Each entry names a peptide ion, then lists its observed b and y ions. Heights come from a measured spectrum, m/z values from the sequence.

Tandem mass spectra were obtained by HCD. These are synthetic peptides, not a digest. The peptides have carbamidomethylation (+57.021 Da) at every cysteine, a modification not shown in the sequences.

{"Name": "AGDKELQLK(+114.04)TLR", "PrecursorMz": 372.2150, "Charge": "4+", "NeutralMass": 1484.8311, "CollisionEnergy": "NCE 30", "mz": [872.531, 744.473, 742.373, 679.394, 631.389, 621.880, 614.314, 501.230, 453.265, 389.251, 372.740, 372.188, 316.198, 307.661, 288.203, 251.119, 244.093, 175.119, 129.066], "intensity": [2, 10, 4, 1, 23, 1, 12, 13, 9, 100, 11, 9, 4, 2, 19, 1, 2, 23, 11], "label": ["y6+", "y5+", "b7+", "y10++", "y4+", "y9++", "b6+", "b5+", "y10+++", "y3+", "y5++", "b4+", "y4++", "b6++", "y2+", "b5++", "b3+", "y1+", "b2+"]}

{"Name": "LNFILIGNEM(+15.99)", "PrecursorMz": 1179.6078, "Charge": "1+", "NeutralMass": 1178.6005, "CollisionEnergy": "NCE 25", "mz": [1014.562, 952.481, 885.519, 805.412, 771.476, 714.455, 692.328, 601.371, 579.244, 488.287, 466.160, 409.139, 375.203, 295.096, 228.134, 166.053], "intensity": [17, 5, 6, 7, 10, 42, 56, 100, 72, 74, 26, 8, 43, 9, 6, 2], "label": ["b9+", "y8+", "b8+", "y7+", "b7+", "b6+", "y6+", "b5+", "y5+", "b4+", "y4+", "y3+", "b3+", "y2+", "b2+", "y1+"]}

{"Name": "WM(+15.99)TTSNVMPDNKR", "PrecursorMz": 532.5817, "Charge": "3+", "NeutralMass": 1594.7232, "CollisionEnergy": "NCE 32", "mz": [1060.520, 973.488, 859.445, 836.361, 760.377, 737.292, 705.329, 631.812, 629.337, 536.217, 417.257, 380.692, 334.122, 315.172, 303.214, 175.119], "intensity": [1, 2, 3, 9, 18, 12, 3, 4, 100, 1, 11, 4, 5, 16, 2, 8], "label": ["y9+", "y8+", "y7+", "b7+", "y6+", "b6+", "y12++", "y11++", "y5+", "b4+", "y3+", "y6++", "b2+", "y5++", "y2+", "y1+"]}

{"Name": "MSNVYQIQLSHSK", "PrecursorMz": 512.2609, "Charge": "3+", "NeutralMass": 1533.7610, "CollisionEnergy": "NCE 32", "mz": [1202.653, 1103.584, 940.521, 836.397, 812.462, 723.313, 702.367, 699.378, 658.852, 601.830, 595.254, 571.320, 552.296, 470.764, 458.236, 432.191, 406.735, 371.204, 350.193, 333.123, 286.164, 234.145, 229.622, 219.080, 147.113], "intensity": [5, 56, 39, 4, 85, 20, 34, 95, 13, 19, 23, 100, 48, 10, 87, 62, 10, 48, 5, 47, 4, 39, 3, 44, 11], "label": ["y10+", "y9+", "y8+", "b7+", "y7+", "b6+", "y12++", "y6+", "y11++", "y10++", "b5+", "y5+", "y9++", "y8++", "y4+", "b4+", "y7++", "y3+", "y6++", "b3+", "y5++", "y2+", "y4++", "b2+", "y1+"]}

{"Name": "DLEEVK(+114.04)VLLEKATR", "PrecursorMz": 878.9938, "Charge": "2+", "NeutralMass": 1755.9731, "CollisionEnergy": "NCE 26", "mz": [1481.821, 1282.689, 1270.784, 1171.716, 1040.562, 929.578, 927.478, 830.509, 828.410, 821.480, 764.938, 717.425, 700.417, 635.896, 604.341, 586.362, 586.272, 487.203, 475.299, 358.161, 347.204, 276.167, 229.118, 175.119], "intensity": [15, 21, 27, 100, 21, 100, 37, 100, 27, 60, 93, 68, 100, 58, 53, 30, 31, 71, 51, 36, 40, 14, 17, 26], "label": ["b12+", "b10+", "y10+", "y9+", "b8+", "y8+", "b7+", "y7+", "b6+", "y13++", "y12++", "y6+", "y11++", "y10++", "y5+", "y9++", "b5+", "b4+", "y4+", "b3+", "y3+", "y2+", "b2+", "y1+"]}

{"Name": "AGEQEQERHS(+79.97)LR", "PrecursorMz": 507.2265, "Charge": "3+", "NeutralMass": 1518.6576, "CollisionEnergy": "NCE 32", "mz": [724.818, 696.307, 631.786, 567.756, 439.206, 288.203, 258.108, 175.119, 129.066], "intensity": [85, 32, 48, 43, 20, 68, 64, 71, 100], "label": ["y11++", "y10++", "y9++", "y8++", "y6++", "y2+", "b3+", "y1+", "b2+"]}

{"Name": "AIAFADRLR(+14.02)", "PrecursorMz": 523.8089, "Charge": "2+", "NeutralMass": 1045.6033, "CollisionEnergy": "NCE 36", "mz": [862.489, 858.483, 791.452, 745.399, 644.384, 589.298, 573.347, 488.290, 474.271, 458.320, 431.748, 403.234, 396.230, 322.696, 302.219, 287.177, 256.166, 189.135, 185.128], "intensity": [22, 9, 15, 21, 11, 4, 3, 21, 3, 22, 65, 7, 27, 7, 17, 4, 41, 76, 100], "label": ["y7+", "b8+", "y6+", "b7+", "y5+", "b6+", "y4+", "y8++", "b5+", "y3+", "y7++", "b4+", "y6++", "y5++", "y2+", "y4++", "b3+", "y1+", "b2+"]}

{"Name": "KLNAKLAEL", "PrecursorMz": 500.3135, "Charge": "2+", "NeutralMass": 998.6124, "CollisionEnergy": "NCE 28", "mz": [871.525, 868.525, 758.441, 739.482, 668.445, 644.398, 573.361, 555.361, 445.266, 434.766, 427.266, 370.245, 334.726, 332.182, 261.145, 242.186, 132.102], "intensity": [74, 26, 100, 49, 28, 19, 17, 28, 4, 68, 42, 8, 3, 8, 14, 24, 26], "label": ["y8+", "b8+", "y7+", "b7+", "b6+", "y6+", "y5+", "b5+", "y4+", "b8++", "b4+", "b7++", "b6++", "y3+", "y2+", "b2+", "y1+"]}